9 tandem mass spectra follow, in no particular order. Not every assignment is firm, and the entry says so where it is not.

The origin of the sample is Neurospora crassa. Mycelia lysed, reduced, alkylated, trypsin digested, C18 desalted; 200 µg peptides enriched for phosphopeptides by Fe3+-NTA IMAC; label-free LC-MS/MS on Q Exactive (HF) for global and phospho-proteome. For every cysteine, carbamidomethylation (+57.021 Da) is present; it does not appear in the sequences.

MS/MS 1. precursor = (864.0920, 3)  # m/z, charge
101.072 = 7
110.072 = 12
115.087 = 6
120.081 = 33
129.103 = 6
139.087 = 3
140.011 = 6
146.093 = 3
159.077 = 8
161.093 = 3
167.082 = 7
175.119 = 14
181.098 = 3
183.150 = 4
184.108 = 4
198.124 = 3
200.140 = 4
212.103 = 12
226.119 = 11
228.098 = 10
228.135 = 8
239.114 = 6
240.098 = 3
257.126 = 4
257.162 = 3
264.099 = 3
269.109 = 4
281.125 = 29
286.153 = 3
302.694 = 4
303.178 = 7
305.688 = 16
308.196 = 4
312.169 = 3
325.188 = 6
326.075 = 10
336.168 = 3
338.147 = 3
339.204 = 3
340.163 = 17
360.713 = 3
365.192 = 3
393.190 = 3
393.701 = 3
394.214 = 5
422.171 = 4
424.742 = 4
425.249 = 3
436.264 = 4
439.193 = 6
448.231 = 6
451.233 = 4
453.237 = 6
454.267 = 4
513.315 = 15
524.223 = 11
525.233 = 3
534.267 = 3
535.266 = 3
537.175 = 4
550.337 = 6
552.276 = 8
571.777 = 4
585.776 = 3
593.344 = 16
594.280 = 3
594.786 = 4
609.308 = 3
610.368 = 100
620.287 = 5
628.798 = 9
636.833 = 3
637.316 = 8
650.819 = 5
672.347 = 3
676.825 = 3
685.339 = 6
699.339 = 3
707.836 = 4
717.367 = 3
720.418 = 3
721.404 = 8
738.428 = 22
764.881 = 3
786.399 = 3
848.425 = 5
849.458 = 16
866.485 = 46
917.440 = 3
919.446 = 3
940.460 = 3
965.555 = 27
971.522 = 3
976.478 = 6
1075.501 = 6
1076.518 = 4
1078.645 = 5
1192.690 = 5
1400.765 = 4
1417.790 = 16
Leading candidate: TGS(+79.97)PNLGPTHMPQNLVQQPPIQR
Estimated confidence: 98%
Formula: C108H177N34O36PS
Bond coverage: 13 of 22
Observed mass: 2589.254 Da
Peak assignments: immonium Q (101.07), immonium H (110.07), b2 (159.08), y1 (175.12), internal PN-CO (184.11), internal PQ-CO (198.12), internal NL-CO (200.14), internal PN (212.10), internal PQ (226.12), b3-H3PO4 (228.10), internal NL (228.14), internal TH (239.11), internal QQ (257.13), y4++ (257.16), internal HM (269.11), y2-NH3 (286.15), y2 (303.18), y5++ (305.69), internal PPI (308.20), internal PNL (325.19), b3 (326.08), internal PTH (336.17), internal PIQ (339.20), internal PQN (340.16), internal GPTH (393.19), b5-H3PO4 (439.19), internal QQPP (451.23), y4 (513.32), b5 (537.18), b6-H3PO4 (552.28), y5-NH3 (593.34), y5 (610.37), b14-H3PO4++ (707.84), y6-NH3 (721.40), y6 (738.43), y7-NH3 (849.46), y7 (866.49), y8 (965.56), b11-H3PO4 (1075.50), b11-H3PO4 isotope (1076.52), y9 (1078.65), y10 (1192.69), y12-NH3 (1400.77), y12 (1417.79)

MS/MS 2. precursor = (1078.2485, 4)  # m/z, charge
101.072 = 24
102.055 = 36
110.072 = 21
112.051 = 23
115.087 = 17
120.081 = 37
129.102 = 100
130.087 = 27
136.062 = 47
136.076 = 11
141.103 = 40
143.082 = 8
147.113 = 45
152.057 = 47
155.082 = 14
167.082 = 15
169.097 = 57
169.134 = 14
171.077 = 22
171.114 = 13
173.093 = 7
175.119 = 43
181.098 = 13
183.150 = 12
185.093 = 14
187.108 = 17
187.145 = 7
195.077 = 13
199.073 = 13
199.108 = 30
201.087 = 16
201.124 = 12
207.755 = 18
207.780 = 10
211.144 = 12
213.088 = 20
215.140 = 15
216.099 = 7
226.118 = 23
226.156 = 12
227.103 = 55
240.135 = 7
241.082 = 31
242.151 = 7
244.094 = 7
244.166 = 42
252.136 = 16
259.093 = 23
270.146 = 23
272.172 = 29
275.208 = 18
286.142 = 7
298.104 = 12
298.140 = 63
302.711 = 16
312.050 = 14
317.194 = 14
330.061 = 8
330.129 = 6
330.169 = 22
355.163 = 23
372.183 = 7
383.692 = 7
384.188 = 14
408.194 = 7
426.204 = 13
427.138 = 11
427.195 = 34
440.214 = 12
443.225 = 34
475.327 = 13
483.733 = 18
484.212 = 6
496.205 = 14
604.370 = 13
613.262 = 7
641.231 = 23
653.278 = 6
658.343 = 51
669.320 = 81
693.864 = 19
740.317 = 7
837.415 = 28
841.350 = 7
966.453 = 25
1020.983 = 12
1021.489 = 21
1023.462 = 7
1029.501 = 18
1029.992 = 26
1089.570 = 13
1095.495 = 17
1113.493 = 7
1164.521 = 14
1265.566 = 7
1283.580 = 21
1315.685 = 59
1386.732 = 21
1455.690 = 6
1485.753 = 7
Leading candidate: unknown
Observed mass: 4308.965 Da

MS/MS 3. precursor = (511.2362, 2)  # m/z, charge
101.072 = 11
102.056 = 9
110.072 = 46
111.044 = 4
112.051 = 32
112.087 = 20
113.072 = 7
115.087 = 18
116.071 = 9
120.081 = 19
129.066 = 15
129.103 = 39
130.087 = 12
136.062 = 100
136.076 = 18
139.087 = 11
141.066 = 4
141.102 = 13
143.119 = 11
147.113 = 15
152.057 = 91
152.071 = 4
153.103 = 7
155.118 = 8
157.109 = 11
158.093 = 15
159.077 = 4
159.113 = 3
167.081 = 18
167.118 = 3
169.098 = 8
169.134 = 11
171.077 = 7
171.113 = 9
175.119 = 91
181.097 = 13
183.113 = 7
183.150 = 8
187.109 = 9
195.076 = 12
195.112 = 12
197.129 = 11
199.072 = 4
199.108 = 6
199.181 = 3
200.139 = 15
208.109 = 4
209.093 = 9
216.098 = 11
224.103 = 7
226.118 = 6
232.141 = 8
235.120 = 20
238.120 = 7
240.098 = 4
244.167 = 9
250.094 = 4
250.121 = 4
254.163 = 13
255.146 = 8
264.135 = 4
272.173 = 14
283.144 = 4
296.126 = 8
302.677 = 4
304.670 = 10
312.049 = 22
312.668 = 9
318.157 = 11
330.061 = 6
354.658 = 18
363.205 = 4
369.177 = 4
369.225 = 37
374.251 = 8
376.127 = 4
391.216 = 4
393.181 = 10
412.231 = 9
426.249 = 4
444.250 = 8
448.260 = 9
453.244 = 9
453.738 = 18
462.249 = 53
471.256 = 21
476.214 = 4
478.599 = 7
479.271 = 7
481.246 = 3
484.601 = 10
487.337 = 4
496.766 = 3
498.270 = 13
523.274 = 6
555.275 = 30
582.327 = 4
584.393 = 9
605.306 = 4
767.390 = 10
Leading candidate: RPSMT(+79.97)PPR
Estimated confidence: 75%
Alternative assignments: RPS(+79.97)MTPPR, probability 25%
Observed mass: 1020.458 Da
Peak assignments under the best match: immonium R-NH3 (112.09), y1-H2O (157.11), y1-NH3 (158.09), y1 (175.12), b2 (254.16), y2-NH3 (255.15), y2 (272.17), y3 (369.23), internal T(+79.97)PP (376.13), prec-H3PO4++ (462.25), b5-H3PO4 (555.28), y7-H3PO4 (767.39)

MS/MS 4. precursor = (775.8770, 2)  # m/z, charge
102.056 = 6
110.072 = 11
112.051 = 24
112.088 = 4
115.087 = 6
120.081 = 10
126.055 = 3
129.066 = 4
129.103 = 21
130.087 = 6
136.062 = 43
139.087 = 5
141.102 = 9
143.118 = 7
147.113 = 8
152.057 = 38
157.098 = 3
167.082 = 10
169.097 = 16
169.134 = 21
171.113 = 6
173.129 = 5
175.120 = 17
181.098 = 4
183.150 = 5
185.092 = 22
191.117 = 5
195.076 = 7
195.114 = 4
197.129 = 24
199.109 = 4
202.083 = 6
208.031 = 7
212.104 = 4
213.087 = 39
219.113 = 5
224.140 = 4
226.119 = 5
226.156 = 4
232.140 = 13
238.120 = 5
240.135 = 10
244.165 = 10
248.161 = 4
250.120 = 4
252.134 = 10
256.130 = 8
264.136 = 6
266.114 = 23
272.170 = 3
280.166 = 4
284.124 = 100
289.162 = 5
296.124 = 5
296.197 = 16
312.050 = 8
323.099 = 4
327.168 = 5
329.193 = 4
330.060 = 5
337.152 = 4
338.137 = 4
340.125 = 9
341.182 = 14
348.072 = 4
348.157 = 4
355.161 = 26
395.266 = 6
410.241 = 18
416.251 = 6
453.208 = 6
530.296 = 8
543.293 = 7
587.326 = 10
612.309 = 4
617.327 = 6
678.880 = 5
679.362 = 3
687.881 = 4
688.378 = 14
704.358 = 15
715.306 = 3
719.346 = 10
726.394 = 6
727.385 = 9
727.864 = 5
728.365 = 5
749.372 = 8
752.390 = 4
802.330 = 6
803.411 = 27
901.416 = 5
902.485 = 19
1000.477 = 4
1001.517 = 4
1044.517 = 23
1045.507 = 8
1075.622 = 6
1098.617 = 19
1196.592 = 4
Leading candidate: DPAAPVVVSSNS(+79.97)VTK
Estimated confidence: 90%
Formula: C63H108N17O26P
Bond coverage: 8 of 14
Observed mass: 1549.739 Da
Peak assignments: y1-H2O (129.10), y1-NH3 (130.09), y1 (147.11), a2 (185.09), b2-H2O (195.08), b2 (213.09), internal PAA (240.14), y2 (248.16), a3 (256.13), b3-H2O (266.11), b3 (284.12), internal PVV (296.20), a4 (327.17), b4-H2O (337.15), b4 (355.16), internal PVVV (395.27), y4-H3PO4 (416.25), y5-H3PO4 (530.30), y6-H3PO4 (617.33), y7-H3PO4 (704.36), y6 (715.31), y7 (802.33), y9 (1000.48), y11-H3PO4 (1098.62), y11 (1196.59)

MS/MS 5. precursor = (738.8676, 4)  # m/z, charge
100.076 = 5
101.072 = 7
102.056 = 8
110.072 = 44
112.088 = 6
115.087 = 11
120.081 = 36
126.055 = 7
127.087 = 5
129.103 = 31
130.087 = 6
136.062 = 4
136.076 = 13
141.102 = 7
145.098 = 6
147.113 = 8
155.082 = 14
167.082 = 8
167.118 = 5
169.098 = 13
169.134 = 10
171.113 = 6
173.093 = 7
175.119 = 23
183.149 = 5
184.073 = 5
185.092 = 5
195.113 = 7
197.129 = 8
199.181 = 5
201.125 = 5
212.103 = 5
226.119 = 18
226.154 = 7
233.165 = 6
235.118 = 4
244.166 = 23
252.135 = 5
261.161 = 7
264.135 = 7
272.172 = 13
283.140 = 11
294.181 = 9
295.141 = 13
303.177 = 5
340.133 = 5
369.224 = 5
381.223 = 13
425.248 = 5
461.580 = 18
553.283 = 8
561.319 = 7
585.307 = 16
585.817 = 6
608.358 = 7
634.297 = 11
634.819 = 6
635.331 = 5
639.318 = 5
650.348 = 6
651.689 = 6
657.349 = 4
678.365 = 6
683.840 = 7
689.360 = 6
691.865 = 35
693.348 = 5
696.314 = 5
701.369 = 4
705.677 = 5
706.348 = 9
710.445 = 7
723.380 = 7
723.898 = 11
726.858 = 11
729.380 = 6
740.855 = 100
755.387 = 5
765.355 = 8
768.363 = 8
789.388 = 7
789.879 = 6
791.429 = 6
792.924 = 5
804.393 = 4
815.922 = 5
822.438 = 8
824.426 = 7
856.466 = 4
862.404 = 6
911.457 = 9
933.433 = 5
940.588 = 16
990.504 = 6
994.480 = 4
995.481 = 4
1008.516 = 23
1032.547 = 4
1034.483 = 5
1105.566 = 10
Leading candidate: unassigned
Observed mass: 2951.441 Da

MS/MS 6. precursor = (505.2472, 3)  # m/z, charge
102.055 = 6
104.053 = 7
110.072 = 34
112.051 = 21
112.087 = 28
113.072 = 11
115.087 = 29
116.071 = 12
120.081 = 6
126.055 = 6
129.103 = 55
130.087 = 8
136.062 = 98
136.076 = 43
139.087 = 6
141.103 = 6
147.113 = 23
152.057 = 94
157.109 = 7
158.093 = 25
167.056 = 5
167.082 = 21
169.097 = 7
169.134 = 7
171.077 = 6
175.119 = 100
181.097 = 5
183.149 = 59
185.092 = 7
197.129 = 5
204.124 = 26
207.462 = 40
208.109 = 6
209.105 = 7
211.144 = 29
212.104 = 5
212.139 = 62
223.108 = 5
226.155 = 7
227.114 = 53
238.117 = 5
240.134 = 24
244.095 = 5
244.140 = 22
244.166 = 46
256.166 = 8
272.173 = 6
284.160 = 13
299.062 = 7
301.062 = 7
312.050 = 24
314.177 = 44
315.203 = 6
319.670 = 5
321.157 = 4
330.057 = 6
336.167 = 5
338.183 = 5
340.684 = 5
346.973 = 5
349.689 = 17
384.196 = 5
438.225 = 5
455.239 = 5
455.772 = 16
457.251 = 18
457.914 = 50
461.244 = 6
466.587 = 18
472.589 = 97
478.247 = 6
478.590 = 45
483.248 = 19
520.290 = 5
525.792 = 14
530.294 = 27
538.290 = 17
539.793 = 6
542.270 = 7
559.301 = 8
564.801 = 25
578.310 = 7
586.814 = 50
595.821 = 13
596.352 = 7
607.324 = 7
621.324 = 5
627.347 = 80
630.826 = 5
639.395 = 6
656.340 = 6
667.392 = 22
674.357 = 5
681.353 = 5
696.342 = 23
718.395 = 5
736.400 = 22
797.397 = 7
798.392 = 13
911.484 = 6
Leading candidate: SRPNSRPTS(+79.97)IYR
Estimated confidence: 40%
Alternative assignments: SRPNS(+79.97)RPTSIYR, probability 35%; SRPNSRPT(+79.97)SIYR, probability 20%
Observed mass: 1512.720 Da
Peak assignments under the best match: immonium R-NH3 (112.09), immonium Y (136.08), y1-H2O (157.11), y1-NH3 (158.09), y1 (175.12), b2-NH3 (227.11), b2 (244.14), y2-NH3 (321.16), y2 (338.18), b6-H2O++ (340.68), b6++ (349.69), b4 (455.24), prec-H3PO4+++ (472.59), b9-H3PO4++ (483.25), y4-H3PO4 (520.29), y9-H3PO4++ (538.29), b10-H3PO4++ (539.79), b5 (542.27), y10-H3PO4++ (586.81), y6-H3PO4 (718.40)

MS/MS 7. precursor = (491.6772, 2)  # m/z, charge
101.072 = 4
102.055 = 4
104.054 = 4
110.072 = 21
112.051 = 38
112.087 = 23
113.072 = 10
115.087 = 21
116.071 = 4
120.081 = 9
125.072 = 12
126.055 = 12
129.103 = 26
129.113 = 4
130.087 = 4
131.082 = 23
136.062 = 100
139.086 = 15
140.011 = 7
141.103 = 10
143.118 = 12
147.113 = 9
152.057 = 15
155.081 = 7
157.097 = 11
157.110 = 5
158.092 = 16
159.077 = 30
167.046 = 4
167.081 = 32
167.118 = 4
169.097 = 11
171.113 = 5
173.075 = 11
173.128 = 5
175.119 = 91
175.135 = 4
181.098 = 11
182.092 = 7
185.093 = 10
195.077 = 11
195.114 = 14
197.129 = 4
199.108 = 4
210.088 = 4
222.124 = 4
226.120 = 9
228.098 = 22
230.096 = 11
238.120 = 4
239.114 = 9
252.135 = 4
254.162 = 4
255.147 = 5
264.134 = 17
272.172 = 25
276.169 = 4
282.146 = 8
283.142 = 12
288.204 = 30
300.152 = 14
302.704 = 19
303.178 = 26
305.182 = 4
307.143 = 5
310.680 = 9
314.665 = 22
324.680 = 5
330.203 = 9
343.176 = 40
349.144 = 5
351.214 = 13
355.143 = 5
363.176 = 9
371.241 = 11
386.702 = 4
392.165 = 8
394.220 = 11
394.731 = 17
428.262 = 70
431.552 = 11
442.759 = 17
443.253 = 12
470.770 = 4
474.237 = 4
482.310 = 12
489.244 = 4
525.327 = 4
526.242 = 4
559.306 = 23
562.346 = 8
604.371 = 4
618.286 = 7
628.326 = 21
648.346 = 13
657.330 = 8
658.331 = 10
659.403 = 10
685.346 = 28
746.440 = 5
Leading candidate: TGS(+79.97)MGT(+79.97)LR
Estimated confidence: 98%
Formula: C32H61N11O18P2S
Bond coverage: 4 of 7
Observed mass: 981.340 Da
Peak assignments: immonium M (104.05), immonium R-NH3 (112.09), immonium R (129.11), a2 (131.08), y1-H2O (157.11), y1-NH3 (158.09), b2 (159.08), y1 (175.12), b3-H3PO4 (228.10), y2 (288.20), y3-H3PO4 (371.24), y7-H3PO4++ (392.17), y4-H3PO4 (428.26), y4 (526.24), y5-H3PO4 (559.31)

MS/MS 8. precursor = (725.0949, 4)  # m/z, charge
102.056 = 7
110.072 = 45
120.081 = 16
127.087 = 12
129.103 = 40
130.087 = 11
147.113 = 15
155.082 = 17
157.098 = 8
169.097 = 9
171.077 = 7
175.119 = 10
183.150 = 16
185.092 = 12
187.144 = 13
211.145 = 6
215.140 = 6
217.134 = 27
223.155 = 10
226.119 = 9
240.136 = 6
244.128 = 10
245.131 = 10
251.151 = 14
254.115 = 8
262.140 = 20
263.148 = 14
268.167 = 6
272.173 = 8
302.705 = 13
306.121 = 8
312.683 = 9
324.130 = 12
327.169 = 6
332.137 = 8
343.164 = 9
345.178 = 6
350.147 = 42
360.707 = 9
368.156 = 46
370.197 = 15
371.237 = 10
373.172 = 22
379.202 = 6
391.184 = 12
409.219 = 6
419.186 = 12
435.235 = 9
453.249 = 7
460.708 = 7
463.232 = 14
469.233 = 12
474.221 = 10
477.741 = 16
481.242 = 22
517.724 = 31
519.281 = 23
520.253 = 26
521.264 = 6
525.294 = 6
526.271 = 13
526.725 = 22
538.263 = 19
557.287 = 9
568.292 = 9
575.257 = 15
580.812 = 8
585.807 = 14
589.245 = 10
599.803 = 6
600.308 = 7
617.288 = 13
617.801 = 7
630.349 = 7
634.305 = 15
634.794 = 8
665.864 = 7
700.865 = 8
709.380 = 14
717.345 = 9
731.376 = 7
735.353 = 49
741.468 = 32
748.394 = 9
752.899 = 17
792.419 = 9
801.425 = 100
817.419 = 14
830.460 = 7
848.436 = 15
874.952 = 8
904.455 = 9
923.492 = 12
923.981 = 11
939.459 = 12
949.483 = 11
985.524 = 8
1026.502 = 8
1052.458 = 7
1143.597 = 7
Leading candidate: ETHLGPLSSPFSRS(+79.97)PSTSTITDKEDK
Estimated confidence: 35%
Alternative assignments: ETHLGPLSS(+79.97)PFSRSPSTSTITDKEDK, probability 20%; ETHLGPLSSPFSRSPSTS(+79.97)TITDKEDK, probability 10%; ETHLGPLSSPFSRSPS(+79.97)TSTITDKEDK, probability 10%; anything else, probability 25%
Observed mass: 2896.350 Da
Peak assignments under the best match: a1 (102.06), immonium H (110.07), immonium F (120.08), y1-H2O (129.10), y1-NH3 (130.09), y1 (147.11), y2-H2O (244.13), y2 (262.14), internal LGP (268.17), internal TDK-H2O (327.17), internal TDK (345.18), b3-H2O (350.15), b3 (368.16), y3-H2O (373.17), y3 (391.18), b8-H2O++ (409.22), internal SSPF (419.19), a4 (453.25), b4-H2O (463.23), internal TDKE (474.22), b4 (481.24), y4 (519.28), b5-H2O (520.25), b5-H2O isotope (521.26), b5 (538.26), y5 (634.31), y6 (735.35), b7 (748.39), b8-H2O (817.42), y7 (848.44), b9-H2O (904.46), y17-H3PO4++ (939.46), y8 (949.48), y19-H3PO4++ (1026.50)

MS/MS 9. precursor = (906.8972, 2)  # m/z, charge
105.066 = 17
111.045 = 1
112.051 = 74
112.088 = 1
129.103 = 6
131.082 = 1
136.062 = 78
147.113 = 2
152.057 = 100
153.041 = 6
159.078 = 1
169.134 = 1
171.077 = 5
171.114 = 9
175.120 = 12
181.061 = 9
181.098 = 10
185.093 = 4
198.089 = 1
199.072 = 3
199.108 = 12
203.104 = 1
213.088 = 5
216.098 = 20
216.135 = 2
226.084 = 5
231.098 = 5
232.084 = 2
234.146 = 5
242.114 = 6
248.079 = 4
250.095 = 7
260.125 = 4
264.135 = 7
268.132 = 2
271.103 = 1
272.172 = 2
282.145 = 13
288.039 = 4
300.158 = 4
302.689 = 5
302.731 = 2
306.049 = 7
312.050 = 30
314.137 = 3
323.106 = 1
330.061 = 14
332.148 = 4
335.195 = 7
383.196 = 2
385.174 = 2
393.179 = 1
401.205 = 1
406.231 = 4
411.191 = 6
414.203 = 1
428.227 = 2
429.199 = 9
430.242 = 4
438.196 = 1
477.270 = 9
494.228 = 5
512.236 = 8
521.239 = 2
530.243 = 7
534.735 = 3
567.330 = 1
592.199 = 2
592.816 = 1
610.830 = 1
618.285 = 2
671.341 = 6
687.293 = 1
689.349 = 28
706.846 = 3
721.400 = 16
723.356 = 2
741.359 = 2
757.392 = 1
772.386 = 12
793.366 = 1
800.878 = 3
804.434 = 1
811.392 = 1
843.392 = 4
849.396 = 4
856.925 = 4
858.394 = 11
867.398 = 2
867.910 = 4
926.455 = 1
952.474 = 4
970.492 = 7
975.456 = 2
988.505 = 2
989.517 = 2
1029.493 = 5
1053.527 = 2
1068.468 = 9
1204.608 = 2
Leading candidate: SQPTTETPTT(+79.97)PDAATSK
Estimated confidence: 90%
Formula: C71H118N19O34P
Bond coverage: 9 of 16
Observed mass: 1811.780 Da
Peak assignments: y1-H2O (129.10), y1 (147.11), b2-H2O (198.09), b2-NH3 (199.07), b2 (216.10), y2-H2O (216.14), y2 (234.15), y3 (335.20), y4 (406.23), b4 (414.20), y5 (477.27), y10++ (534.74), y7-H2O (671.34), y7 (689.35), y8-H3PO4 (772.39), y10-H3PO4 (970.49), y10 (1068.47)